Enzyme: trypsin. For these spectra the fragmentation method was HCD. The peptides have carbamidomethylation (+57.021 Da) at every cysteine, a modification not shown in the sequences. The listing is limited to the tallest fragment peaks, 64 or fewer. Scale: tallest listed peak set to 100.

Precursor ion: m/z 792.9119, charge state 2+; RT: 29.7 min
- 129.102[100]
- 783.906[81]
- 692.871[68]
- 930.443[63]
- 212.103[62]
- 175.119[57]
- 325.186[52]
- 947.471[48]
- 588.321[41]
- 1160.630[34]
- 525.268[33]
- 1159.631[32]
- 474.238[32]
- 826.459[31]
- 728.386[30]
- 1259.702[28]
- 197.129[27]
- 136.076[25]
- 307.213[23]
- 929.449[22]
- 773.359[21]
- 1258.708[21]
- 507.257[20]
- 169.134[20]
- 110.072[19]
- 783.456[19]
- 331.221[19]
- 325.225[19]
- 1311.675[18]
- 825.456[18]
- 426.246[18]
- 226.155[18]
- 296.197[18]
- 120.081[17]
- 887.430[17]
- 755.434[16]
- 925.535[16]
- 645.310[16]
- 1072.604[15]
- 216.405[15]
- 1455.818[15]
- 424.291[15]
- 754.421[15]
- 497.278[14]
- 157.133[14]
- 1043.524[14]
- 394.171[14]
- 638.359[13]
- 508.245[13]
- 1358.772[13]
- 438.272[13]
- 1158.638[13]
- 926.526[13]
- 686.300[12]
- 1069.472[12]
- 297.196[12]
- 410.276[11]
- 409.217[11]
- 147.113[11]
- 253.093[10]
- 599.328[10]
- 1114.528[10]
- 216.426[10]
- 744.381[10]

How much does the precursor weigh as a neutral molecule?
1583.809 Da, i.e. (m/z − 1.00728) × 2.

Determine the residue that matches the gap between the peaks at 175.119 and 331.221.
The residue mass of arginine (R) is 156.101, which matches the gap of 156.102.

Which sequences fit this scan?
EAPNLIPFDQERR
Chance of being right: 99%

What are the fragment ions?
175.12 [y1], 331.22 [y2], 588.32 [y4], 947.47 [y7], 474.24 [y7++], 692.87 [y11++], 728.39 [y12++], 525.27 [b5], 930.44 [y7-NH3], 1043.52 [y8-NH3], 394.17 [b4-H2O], 507.26 [b5-H2O], 508.25 [b5-NH3], 783.91 [p-H2O++], 325.19 [int. PNL], 438.27 [int. PNLI], 773.36 [int. PFDQER], 120.08 [immonium F]

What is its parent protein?
Cytochrome c oxidase subunit Vb:COX4 (A0A068Y3C5), residues 109 to 121.